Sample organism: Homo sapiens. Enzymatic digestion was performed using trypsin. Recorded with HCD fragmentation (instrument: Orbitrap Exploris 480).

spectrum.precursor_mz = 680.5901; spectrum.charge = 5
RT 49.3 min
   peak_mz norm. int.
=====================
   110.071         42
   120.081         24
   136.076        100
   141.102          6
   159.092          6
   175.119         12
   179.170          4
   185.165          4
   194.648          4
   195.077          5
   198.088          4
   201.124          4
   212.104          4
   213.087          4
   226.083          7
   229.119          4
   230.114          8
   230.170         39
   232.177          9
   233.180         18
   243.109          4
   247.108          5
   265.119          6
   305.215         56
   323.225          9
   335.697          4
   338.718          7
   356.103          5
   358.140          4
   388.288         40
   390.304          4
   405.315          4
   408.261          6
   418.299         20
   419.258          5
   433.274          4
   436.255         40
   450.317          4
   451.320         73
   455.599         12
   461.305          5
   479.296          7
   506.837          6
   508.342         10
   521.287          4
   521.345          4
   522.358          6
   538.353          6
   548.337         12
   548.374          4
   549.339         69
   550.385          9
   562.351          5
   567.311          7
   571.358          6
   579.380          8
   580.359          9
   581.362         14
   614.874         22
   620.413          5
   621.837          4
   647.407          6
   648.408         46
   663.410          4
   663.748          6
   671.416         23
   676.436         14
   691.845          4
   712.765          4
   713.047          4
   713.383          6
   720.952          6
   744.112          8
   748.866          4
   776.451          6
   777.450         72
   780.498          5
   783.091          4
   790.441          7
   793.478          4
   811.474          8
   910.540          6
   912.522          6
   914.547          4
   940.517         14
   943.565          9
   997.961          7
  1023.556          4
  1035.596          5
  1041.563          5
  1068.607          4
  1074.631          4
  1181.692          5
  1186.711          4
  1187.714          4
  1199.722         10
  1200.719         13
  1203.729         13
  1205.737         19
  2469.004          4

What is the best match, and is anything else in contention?
1. [TMTpro]-MLVEYTQNQK[TMTpro]DVLSEK[TMTpro]EK[TMTpro], probability 99%

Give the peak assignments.
451.320: y1, 580.359: y2, 506.837: y3^2, 571.358: y4^2, 614.874: y5^2, 671.416: y6^2, 720.952: y7^2, 663.410: y9^3, 744.112: y11^3, 436.255: b1, 549.339: b2, 648.408: b3, 777.450: b4, 940.517: b5, 1041.563: b6, 562.351: y2-H2O, 1023.556: b6-H2O, 408.261: a1, 521.345: a2, 620.413: a3, 912.522: a5, 201.124: int. LS, 212.104: int. TQ-H2O, 229.119: int. VE, 230.114: int. TQ, 243.109: int. QN, 247.108: int. YT-H2O, 265.119: int. YT, 548.337: int. K[TMTpro]D, 647.407: int. K[TMTpro]DV, 790.441: int. NQK[TMTpro]D, 136.076: immonium Y, 305.215: whole tag, 663.748: y9^3 M+1

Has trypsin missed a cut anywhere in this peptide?
Cleavage was missed after K10 and K16, for a total of 2.

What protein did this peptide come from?
Regulation of nuclear pre-mRNA domain-containing protein 1B (RPRD1B, Q9NQG5), residues 257 to 274.

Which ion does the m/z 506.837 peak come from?
mz=506.837; ion=y3^2; description=the last 3 residues (KEK), charge 2+

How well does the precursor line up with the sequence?
Calc. m/z 680.5927, error -3.9 ppm.